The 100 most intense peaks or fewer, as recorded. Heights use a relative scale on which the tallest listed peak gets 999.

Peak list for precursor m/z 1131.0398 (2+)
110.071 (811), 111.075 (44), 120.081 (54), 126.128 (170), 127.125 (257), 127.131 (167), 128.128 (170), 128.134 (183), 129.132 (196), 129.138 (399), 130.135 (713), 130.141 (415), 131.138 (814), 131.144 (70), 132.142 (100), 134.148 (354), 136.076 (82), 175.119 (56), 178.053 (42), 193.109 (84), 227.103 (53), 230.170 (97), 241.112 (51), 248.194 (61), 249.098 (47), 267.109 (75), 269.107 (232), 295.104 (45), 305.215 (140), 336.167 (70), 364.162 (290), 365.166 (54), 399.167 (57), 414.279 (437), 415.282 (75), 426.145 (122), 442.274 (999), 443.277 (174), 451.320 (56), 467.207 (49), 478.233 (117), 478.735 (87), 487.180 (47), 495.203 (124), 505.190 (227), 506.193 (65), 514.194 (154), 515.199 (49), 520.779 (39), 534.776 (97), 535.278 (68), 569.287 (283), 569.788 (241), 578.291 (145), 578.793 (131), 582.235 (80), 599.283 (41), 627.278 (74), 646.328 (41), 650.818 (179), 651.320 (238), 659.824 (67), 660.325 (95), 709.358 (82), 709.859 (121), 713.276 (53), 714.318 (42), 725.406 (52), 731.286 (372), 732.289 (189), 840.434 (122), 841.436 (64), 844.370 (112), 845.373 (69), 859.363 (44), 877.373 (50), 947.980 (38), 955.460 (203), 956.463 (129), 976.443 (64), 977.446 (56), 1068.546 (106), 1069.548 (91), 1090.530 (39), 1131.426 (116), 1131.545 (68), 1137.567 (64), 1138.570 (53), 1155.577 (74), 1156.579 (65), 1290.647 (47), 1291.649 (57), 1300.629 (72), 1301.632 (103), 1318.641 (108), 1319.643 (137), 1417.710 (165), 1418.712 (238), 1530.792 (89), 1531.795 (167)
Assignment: [TMTpro]-HPWDDISYVLPEHMSM 99%
PTMs: a TMTpro tag on the N-terminus; Calculated monoisotopic mass: 2260.0618 Da; Precursor mass error: +1.5 ppm; Cleavages seen: 10 of 15; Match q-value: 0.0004; Species: Mus musculus; Observed mass: 2260.065 Da; Residues whose order the peaks leave open: P2-W3, P11-E12, H13-M16
Explained peaks: imm(H) = 110.071; imm(H)+i = 111.075; reporter = 126.128; reporter = 127.125; reporter = 127.131; reporter = 128.128; reporter = 128.134; reporter = 129.132; reporter = 129.138; reporter = 130.135; reporter = 130.141; reporter = 131.138; reporter = 131.144; reporter = 132.142; reporter = 134.148; imm(Y) = 136.076; int. PE = 227.103; int. HM-CO = 241.112; int. EH-H2O = 249.098; int. EH = 267.109; int. HM = 269.107; tag ion = 305.215; int. PEH = 364.162; int. PEH+i = 365.166; int. PWD = 399.167; a1 = 414.279; a1+i = 415.282; b1 = 442.274; b1+i = 443.277; y4-H2O = 487.180; int. PEHM = 495.203; y4 = 505.190; y4+i = 506.193; int. PWDD = 514.194; int. PWDD+i = 515.199; int. PEHMS = 582.235; int. PWDDI = 627.278; b8-H2O^2 = 650.818; b8-H2O^2+i = 651.320; b8^2 = 659.824; b8^2+i = 660.325; b9^2 = 709.358; b9^2+i = 709.859; y6-H2O = 713.276; b3 = 725.406; y6 = 731.286; y6+i = 732.289; b4 = 840.434; b4+i = 841.436; y7 = 844.370; y7+i = 845.373; b5 = 955.460; b5+i = 956.463; b6 = 1068.546; b6+i = 1069.548; b7-H2O = 1137.567; b7-H2O+i = 1138.570; b7 = 1155.577; b7+i = 1156.579; a8 = 1290.647; a8+i = 1291.649; b8-H2O = 1300.629; b8-H2O+i = 1301.632; b8 = 1318.641; b8+i = 1319.643; b9 = 1417.710; b9+i = 1418.712; b10 = 1530.792

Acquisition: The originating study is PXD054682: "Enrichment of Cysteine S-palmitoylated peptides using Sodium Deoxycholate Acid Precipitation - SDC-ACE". Species in the dataset: Acyrthosiphon pisum and Mus musculus. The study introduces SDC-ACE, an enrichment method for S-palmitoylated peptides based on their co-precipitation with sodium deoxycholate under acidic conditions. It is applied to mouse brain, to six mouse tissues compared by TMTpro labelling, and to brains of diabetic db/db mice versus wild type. Conditions of this sample: material: tissue membrane protein fraction (pooled TMT mix of six tissues); tmt channels: kidney, heart, brain, liver, brown adipose tissue, white adipose tissue (2 replicates each), tissue mixture; extract: SDC-ACE enriched de-palmitoylated peptides; method: TMTpro labelling, high pH RP fractionation, Orbitrap Exploris 480, HCD; fraction: high pH fraction 04. The protease here was trypsin. Fragmentation technique: HCD.